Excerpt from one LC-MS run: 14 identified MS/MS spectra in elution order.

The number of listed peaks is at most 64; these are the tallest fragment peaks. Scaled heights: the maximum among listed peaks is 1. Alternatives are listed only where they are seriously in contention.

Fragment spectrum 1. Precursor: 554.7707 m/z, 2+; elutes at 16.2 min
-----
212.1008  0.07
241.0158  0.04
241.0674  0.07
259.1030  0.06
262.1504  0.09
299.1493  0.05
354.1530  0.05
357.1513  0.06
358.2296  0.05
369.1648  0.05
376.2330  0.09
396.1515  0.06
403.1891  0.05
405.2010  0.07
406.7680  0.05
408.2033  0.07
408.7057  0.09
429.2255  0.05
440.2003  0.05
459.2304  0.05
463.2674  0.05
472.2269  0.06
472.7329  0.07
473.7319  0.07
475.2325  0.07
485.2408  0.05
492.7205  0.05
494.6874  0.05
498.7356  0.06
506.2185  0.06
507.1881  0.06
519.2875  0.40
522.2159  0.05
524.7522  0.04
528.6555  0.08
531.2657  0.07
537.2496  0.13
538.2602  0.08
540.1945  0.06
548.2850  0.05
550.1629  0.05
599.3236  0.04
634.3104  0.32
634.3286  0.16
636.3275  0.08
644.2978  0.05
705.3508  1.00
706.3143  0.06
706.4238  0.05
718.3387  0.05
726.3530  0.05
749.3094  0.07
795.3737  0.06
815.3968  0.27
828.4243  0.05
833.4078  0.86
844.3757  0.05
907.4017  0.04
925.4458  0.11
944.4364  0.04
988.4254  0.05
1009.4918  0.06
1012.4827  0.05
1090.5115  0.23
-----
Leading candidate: FQQADGSVTR
Confidence: 90%
Fragment matches: 408.2033 (y_8-H2O^2); 472.2269 (y_9-H2O^2); 472.7329 (y_9-H2O^2 isotope); 475.2325 (b_4); 519.2875 (y_5); 634.3104 (y_6); 705.3508 (y_7); 815.3968 (y_8-H2O); 833.4078 (y_8); 944.4364 (y_9-NH3)

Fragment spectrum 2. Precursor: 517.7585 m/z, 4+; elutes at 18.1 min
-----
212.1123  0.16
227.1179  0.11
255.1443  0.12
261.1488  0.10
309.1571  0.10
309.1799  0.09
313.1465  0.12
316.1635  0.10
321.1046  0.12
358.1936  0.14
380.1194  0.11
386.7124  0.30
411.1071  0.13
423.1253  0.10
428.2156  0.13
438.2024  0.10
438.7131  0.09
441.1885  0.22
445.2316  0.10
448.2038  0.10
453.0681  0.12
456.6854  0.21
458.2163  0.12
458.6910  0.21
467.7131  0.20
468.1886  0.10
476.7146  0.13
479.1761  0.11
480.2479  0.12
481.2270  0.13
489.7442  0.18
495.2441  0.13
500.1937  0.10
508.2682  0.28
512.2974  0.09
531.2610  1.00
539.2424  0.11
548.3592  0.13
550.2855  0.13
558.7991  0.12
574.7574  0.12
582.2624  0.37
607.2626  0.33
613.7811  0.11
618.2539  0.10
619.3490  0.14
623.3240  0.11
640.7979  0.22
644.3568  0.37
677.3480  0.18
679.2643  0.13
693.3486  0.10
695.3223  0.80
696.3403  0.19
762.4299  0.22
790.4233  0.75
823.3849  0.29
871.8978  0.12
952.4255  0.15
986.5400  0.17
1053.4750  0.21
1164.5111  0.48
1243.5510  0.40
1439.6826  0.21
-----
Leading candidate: IHRPASQPQTEQYGHYR
Confidence: 90%
Fragment matches: 386.7124 (b_7-H2O^2); 458.2163 (y_3-NH3); 467.7131 (y_7-H2O^2); 476.7146 (y_7^2); 508.2682 (b_9^2); 550.2855 (b_10-NH3^2); 558.7991 (b_10^2); 582.2624 (y_9-H2O^2); 623.3240 (b_11^2); 644.3568 (b_6-H2O); 695.3223 (y_5); 790.4233 (b_7); 823.3849 (y_6); 952.4255 (y_7); 1053.4750 (y_8); 1164.5111 (y_9-NH3)

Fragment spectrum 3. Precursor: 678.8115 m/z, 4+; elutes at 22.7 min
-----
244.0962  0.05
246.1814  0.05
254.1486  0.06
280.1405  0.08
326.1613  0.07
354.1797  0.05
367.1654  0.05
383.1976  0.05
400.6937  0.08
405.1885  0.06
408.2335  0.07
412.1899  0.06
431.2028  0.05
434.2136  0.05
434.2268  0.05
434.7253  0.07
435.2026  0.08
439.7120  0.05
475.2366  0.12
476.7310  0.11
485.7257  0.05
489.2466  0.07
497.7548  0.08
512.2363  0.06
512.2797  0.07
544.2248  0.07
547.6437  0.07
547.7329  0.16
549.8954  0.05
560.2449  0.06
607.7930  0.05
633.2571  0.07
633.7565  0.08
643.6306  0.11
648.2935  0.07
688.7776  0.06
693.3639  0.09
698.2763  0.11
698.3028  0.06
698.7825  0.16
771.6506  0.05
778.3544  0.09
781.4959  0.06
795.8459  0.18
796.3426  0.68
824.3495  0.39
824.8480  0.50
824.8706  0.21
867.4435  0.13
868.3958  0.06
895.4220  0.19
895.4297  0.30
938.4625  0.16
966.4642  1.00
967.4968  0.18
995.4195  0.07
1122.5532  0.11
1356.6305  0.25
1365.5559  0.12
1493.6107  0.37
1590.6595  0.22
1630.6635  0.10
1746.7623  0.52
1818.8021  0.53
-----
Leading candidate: AAHKGESDVAVGPVEGDEDREEMER
Confidence: 90%
Fragment matches: 254.1486 (internal VGP); 280.1405 (b_3); 408.2335 (b_4); 435.2026 (y_3); 549.8954 (y_14^3); 633.2571 (y_10^2); 633.7565 (y_10^2 isotope); 688.7776 (y_11-H2O^2); 778.3544 (b_8-H2O); 795.8459 (y_13^2); 824.3495 (y_14^2); 824.8480 (y_14^2 isotope); 895.4297 (b_9); 966.4642 (b_10); 1122.5532 (b_12); 1493.6107 (y_12); 1590.6595 (y_13); 1630.6635 (y_14-NH3); 1746.7623 (y_15)

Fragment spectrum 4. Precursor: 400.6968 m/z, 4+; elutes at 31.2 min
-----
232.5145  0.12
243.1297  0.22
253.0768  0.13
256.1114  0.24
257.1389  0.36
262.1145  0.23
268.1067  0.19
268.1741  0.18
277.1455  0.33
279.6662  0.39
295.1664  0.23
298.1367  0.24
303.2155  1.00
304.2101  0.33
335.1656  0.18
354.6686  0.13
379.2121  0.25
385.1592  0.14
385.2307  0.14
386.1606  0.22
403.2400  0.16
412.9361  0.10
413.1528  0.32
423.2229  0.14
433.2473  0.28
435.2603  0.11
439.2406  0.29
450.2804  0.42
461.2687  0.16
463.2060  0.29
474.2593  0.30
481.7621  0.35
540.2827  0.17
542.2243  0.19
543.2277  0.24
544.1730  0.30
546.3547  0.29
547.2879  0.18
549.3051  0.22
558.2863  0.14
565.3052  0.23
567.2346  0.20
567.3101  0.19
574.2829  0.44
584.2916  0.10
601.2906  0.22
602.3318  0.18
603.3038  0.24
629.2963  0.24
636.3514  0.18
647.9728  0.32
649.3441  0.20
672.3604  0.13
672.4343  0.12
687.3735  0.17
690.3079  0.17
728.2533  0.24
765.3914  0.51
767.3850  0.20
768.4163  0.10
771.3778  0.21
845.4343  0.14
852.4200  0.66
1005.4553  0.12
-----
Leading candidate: FKFHGMSEADFKR
Confidence: 99%
Fragment matches: 303.2155 (y_2); 433.2473 (y_3-NH3); 450.2804 (y_3); 547.2879 (y_4-H2O); 565.3052 (y_4); 567.2346 (b_10-NH3^2); 636.3514 (y_5); 765.3914 (y_6); 852.4200 (y_7)

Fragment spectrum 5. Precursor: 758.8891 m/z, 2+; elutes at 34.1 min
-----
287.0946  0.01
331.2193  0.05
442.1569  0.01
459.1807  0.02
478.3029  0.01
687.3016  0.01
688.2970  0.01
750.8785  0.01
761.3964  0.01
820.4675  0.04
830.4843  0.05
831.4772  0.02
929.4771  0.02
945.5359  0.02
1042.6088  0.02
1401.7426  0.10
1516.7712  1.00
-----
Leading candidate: DGNATIDLSALDRR
Confidence: 90%
Fragment matches: 287.0946 (b_3); 331.2193 (y_2); 442.1569 (b_5-NH3); 459.1807 (b_5); 687.3016 (b_7); 830.4843 (y_7); 1401.7426 (y_13); 1516.7712 (prec)

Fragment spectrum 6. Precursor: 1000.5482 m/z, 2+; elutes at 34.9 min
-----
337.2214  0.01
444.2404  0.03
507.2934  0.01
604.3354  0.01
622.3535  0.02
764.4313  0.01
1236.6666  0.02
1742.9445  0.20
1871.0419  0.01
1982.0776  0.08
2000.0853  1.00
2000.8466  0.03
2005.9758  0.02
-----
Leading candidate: EKPPAVAAPVPAVMPTPAEK
Confidence: 90%
Fragment matches: 444.2404 (y_4); 507.2934 (internal PPAVAA); 604.3354 (b_6-H2O); 622.3535 (b_6); 764.4313 (b_8); 1236.6666 (y_12); 1742.9445 (y_18); 1871.0419 (y_19); 2000.0853 (prec)

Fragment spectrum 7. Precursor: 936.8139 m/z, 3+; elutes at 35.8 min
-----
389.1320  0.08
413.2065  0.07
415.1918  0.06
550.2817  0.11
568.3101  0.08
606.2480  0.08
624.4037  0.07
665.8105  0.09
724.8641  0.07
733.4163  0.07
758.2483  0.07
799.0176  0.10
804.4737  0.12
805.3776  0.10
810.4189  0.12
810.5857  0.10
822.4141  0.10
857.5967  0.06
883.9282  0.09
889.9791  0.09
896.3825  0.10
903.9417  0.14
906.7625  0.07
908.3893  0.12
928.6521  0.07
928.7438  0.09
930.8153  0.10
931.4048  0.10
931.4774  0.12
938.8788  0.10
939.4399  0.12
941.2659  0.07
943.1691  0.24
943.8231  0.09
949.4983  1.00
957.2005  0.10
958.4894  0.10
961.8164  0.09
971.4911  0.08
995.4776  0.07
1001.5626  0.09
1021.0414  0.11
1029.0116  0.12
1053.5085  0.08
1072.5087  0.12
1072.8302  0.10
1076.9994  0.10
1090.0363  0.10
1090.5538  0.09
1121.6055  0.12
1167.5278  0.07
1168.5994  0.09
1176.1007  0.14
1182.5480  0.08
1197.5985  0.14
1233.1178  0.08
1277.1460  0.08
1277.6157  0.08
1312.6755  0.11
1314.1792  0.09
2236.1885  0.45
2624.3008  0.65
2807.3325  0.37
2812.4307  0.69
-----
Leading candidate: ALADSDPVNFHPLKNDATTAVSQAGLR
Confidence: 90%
Fragment matches: 389.1320 (internal ADSD); 568.3101 (internal PLKND); 810.4189 (b_15^2); 889.9791 (y_17^2); 930.8153 (prec-H2O^3); 995.4776 (b_19-H2O^2); 1167.5278 (b_11); 1176.1007 (y_22^2); 1277.1460 (y_24^2); 1312.6755 (y_25^2); 2236.1885 (y_21); 2624.3008 (y_25)

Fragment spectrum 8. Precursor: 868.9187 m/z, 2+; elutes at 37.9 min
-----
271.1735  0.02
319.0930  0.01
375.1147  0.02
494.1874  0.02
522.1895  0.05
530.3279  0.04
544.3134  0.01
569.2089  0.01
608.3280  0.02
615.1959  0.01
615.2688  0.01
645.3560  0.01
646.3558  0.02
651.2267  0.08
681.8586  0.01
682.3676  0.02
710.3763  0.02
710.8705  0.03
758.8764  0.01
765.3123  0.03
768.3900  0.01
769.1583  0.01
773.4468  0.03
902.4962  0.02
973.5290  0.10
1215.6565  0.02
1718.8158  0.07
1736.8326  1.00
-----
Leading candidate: SDDGFEIAEKDLELR
Confidence: 99%
Fragment matches: 271.1735 (y_2-NH3); 375.1147 (b_4); 494.1874 (a_5); 522.1895 (b_5); 530.3279 (y_4); 608.3280 (y_10^2); 645.3560 (y_5); 651.2267 (b_6); 681.8586 (y_11^2); 710.3763 (y_12^2); 758.8764 (y_13-H2O^2); 773.4468 (y_6); 902.4962 (y_7); 973.5290 (y_8); 1215.6565 (y_10); 1736.8326 (prec)

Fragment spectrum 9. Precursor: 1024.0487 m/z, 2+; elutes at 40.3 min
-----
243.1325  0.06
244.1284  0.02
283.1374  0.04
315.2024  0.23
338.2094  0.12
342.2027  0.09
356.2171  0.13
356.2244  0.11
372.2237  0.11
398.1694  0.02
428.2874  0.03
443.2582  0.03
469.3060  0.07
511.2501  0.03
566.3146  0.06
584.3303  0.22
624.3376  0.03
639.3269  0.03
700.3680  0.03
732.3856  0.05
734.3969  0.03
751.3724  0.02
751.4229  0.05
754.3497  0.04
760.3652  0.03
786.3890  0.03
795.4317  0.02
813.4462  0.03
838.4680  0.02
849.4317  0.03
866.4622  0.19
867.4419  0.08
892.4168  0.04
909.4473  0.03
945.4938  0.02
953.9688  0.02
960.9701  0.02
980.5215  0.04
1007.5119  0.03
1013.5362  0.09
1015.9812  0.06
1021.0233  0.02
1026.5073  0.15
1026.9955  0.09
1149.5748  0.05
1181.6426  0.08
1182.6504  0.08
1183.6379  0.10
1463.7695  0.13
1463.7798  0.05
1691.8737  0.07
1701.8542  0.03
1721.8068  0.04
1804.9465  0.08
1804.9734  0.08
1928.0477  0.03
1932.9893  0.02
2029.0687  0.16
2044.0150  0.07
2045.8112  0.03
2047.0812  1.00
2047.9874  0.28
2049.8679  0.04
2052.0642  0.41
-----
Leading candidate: EIIIDPANPAPC[Carbamidomethyl]AGSLIPAK
Confidence: 90%
Fragment matches: 243.1325 (b_2); 315.2024 (y_3); 338.2094 (b_3-H2O); 342.2027 (internal IID); 356.2171 (b_3); 398.1694 (internal DPAN); 428.2874 (y_4); 469.3060 (b_4); 566.3146 (b_5-H2O); 584.3303 (b_5); 639.3269 (y_13-H2O^2); 732.3856 (y_15^2); 734.3969 (b_7-H2O); 838.4680 (a_8); 849.4317 (b_8-NH3); 866.4622 (b_8); 945.4938 (b_9-H2O); 1013.5362 (y_10); 1181.6426 (y_12); 1182.6504 (y_12 isotope); 1463.7695 (y_15); 1691.8737 (y_17); 1804.9734 (y_18); 2047.0812 (prec)

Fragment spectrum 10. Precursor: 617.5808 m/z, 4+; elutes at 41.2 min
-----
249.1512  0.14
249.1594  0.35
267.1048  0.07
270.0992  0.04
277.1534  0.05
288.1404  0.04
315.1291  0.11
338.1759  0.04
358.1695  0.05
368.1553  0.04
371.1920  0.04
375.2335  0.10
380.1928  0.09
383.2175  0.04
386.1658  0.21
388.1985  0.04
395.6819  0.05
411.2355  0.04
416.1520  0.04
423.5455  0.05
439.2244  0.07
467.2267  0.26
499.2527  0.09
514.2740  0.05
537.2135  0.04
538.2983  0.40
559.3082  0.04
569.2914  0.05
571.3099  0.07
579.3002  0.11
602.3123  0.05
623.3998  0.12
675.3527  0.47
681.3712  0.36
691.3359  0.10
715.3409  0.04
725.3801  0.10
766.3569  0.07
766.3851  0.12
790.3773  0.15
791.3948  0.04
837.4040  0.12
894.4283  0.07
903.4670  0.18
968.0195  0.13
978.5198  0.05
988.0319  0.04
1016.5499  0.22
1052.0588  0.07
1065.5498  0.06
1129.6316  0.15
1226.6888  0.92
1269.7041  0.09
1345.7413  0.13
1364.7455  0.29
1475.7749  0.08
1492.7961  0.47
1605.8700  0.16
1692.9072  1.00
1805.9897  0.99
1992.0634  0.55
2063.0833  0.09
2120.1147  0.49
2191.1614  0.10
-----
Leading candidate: YIAGAGEISLEHPILLDHYLSR
Confidence: 99%
Fragment matches: 249.1594 (a_2); 277.1534 (b_2); 315.1291 (internal GAGE); 338.1759 (y_5^2); 371.1920 (internal AGEI); 375.2335 (y_3); 380.1928 (internal LEH); 467.2267 (internal SLEH); 538.2983 (y_4); 675.3527 (y_5); 790.3773 (y_6); 903.4670 (y_7); 968.0195 (y_16^2); 988.0319 (y_17-NH3^2); 1016.5499 (y_8); 1052.0588 (y_19-NH3^2); 1129.6316 (y_9); 1226.6888 (y_10); 1345.7413 (y_11-H2O); 1475.7749 (y_12-NH3); 1492.7961 (y_12); 1605.8700 (y_13); 1692.9072 (y_14); 1805.9897 (y_15); 1992.0634 (y_17); 2063.0833 (y_18); 2120.1147 (y_19); 2191.1614 (y_20)

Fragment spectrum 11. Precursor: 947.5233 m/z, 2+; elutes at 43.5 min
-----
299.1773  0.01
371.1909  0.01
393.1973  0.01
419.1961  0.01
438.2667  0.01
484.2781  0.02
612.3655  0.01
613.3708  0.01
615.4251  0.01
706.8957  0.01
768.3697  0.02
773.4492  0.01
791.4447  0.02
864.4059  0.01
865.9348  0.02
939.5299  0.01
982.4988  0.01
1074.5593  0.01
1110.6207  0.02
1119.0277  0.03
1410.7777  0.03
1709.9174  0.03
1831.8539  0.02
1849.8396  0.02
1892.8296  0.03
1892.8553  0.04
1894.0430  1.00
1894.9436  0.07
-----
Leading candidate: IAEGLKGDAFNYLLTLR
Confidence: 90%
Fragment matches: 371.1909 (b_4); 484.2781 (b_5); 612.3655 (b_6); 615.4251 (y_5); 1110.6207 (y_9); 1410.7777 (y_12); 1709.9174 (y_15); 1894.0430 (prec)

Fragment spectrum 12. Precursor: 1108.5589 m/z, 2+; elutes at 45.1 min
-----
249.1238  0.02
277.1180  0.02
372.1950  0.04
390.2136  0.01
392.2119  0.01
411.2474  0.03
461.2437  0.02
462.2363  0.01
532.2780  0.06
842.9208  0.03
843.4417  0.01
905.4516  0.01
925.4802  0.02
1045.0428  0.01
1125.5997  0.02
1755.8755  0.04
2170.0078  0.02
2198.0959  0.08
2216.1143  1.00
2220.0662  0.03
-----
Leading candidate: EFLAAPEFWTVGQTIDHVR
Confidence: 90%
Fragment matches: 249.1238 (a_2); 277.1180 (b_2); 372.1950 (b_3-H2O); 411.2474 (y_3); 461.2437 (b_4); 532.2780 (b_5); 842.9208 (y_14^2); 905.4516 (b_8); 925.4802 (y_8); 1125.5997 (y_10); 1755.8755 (y_15); 2216.1143 (prec)

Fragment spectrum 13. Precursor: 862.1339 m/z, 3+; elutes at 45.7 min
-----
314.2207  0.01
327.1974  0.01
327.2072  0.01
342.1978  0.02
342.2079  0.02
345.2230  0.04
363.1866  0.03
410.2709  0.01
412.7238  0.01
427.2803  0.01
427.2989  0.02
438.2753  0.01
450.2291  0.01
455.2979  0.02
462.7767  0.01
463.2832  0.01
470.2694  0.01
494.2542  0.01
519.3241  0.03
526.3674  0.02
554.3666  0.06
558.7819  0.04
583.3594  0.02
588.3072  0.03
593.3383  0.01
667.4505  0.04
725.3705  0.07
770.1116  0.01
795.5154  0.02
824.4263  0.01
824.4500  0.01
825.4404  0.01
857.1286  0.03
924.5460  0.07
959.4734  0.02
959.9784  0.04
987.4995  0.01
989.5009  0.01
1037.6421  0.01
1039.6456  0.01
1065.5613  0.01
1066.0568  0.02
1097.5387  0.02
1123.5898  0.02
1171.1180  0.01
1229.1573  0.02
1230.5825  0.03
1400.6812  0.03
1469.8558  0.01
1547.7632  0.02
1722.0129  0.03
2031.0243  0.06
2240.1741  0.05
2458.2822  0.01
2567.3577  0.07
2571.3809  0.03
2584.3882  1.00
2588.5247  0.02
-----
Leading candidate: KGGVIVIQEIFGLDQYVHQDVAR
Confidence: 99%
Fragment matches: 314.2207 (a_4); 342.2079 (b_4); 345.2230 (y_3); 363.1866 (y_6^2); 412.7238 (y_7^2); 438.2753 (b_5-NH3); 455.2979 (b_5); 462.7767 (b_9^2); 494.2542 (y_8^2); 519.3241 (b_10^2); 526.3674 (a_6); 554.3666 (b_6); 588.3072 (y_5); 667.4505 (b_7); 725.3705 (y_6); 795.5154 (b_8); 824.4263 (y_7); 924.5460 (b_9); 959.4734 (y_16^2); 959.9784 (y_16^2 isotope); 987.4995 (y_8); 1037.6421 (b_10); 1065.5613 (y_18^2); 1066.0568 (y_18^2 isotope); 1097.5387 (y_9-H2O); 1230.5825 (y_10); 1400.6812 (y_12); 1469.8558 (b_14); 1547.7632 (y_13); 2031.0243 (y_17); 2240.1741 (b_20); 2584.3882 (prec)

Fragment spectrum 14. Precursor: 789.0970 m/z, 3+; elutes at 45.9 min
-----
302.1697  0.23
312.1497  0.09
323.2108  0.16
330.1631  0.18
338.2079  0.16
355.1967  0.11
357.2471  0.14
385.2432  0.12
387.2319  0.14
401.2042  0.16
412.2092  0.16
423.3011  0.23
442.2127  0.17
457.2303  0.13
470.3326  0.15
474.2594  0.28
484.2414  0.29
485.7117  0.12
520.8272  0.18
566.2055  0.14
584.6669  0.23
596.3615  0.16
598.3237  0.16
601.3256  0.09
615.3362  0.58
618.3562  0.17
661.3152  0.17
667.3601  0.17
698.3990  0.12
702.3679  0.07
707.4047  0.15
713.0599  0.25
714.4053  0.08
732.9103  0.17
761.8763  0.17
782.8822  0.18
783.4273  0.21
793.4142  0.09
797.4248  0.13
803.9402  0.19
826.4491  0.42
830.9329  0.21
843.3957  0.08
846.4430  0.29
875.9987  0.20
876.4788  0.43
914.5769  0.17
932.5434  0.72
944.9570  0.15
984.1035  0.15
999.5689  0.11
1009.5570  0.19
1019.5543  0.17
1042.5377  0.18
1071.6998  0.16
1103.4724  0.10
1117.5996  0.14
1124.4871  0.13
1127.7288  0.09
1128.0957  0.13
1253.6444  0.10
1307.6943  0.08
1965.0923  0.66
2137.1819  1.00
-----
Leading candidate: LDTATIVTALLHDVIEDTPVTK
Confidence: 90%
Fragment matches: 302.1697 (a_3); 330.1631 (b_3); 385.2432 (internal ATIV); 401.2042 (b_4); 457.2303 (internal DVIE); 484.2414 (b_5-H2O); 615.3362 (b_6); 714.4053 (b_7); 783.4273 (prec-NH3^3); 826.4491 (y_15^2); 875.9987 (y_16^2); 999.5689 (b_10); 1009.5570 (y_19-H2O^2); 1117.5996 (y_21-H2O^2); 1253.6444 (y_11); 1965.0923 (y_18); 2137.1819 (y_20)

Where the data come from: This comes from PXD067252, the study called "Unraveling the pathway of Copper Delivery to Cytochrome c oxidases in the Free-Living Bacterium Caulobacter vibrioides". Sample from Caulobacter vibrioides NA1000. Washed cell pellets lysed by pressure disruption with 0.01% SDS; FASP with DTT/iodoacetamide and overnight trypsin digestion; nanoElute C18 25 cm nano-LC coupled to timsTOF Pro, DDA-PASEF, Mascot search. Protein digestion was performed with trypsin. The instrument in this experiment was timsTOF Pro.